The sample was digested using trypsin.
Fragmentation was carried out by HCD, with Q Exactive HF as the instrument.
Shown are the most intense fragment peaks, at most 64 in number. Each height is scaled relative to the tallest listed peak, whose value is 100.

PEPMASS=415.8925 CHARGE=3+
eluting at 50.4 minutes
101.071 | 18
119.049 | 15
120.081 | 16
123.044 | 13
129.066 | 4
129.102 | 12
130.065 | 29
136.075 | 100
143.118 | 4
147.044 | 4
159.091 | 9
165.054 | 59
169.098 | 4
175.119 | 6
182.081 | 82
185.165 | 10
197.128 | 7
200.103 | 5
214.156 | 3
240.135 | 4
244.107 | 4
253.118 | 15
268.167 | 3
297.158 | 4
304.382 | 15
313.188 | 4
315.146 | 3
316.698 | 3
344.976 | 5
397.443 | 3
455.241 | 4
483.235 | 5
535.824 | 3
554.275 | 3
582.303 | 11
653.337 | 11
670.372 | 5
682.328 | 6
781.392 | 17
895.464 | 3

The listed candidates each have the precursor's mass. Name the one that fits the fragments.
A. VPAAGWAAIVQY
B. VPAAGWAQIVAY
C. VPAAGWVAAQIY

B, sequence VPAAGWAQIVAY. Matched fragment ions of the b and y series: 5 for A, 7 for B and 4 for C.

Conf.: 99%
Assigned peaks:
y1	182.081
y2	253.118
b2	197.128
b3	268.167
b6	582.303
b7	653.337
b8	781.392
internal AG	129.066
internal PA	169.098
internal AQ	200.103
internal PAA	240.135
internal GW	244.107
internal PAAG	297.158
internal AQI	313.188
internal AGW	315.146
internal PAAGW	483.235
internal PAAGWA	554.275
immonium Q	101.071
immonium Y	136.075
immonium W	159.091